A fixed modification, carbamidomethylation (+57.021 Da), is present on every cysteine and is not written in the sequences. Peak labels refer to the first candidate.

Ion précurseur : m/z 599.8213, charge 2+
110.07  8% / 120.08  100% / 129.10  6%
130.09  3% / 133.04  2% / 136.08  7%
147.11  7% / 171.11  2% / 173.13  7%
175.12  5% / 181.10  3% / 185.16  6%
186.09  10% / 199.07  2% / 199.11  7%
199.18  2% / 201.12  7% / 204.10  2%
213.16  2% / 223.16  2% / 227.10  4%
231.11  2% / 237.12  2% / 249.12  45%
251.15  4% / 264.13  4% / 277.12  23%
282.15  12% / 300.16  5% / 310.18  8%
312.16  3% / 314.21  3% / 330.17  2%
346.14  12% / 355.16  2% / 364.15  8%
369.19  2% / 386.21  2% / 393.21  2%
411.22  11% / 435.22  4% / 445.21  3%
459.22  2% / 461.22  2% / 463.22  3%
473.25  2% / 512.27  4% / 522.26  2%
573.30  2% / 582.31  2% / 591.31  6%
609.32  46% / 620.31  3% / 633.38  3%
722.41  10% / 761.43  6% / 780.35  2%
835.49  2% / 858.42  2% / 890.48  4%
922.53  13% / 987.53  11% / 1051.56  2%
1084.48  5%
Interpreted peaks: 147.11 y1+ | 310.18 y2+ | 411.22 y3+ | 512.27 y4+ | 609.32 y5+ | 722.41 y6+ | 835.49 y7+ | 922.53 y8+ | 1051.56 y9+ | 277.12 b2+ | 364.15 b3+ | 129.10 y1-H2O+ | 130.09 y1-NH3+ | 393.21 y3-H2O+ | 346.14 b3-H2O+ | 459.22 b4-H2O+ | 249.12 a2+ | 591.31 parent-NH3++ | 171.11 int. PT-CO | 173.13 int. SL-CO | 181.10 int. PT-H2O | 199.11 int. PT | 201.12 int. SL | 282.15 int. PTT-H2O | 300.16 int. PTT | 312.16 int. ESL-H2O | 314.21 int. SLL | 330.17 int. ESL | 463.22 int. PTTY | 120.08 immonium F | 136.08 immonium Y
Proposed sequence: FESLLPTTYK
Assignment confidence: almost certain
Formula: C57H87N11O17; Mass error: -0.1 ppm; Backbone bonds with an ion: 9 of 9; Observed mass: 1197.628 Da; Residues whose order the peaks leave open: none

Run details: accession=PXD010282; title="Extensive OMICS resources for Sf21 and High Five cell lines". Species in the dataset: Spodoptera frugiperda and Trichoplusia ni. The sample: strain: Sf21; material: cells; extract: tryptic peptides, high pH reversed-phase prefractionated; method: MaxQuant Andromeda peak list, HCD FTMS. Proteolysis: trypsin. Fragment m/z values are singly charged equivalents where a charge could be assigned, and as recorded otherwise.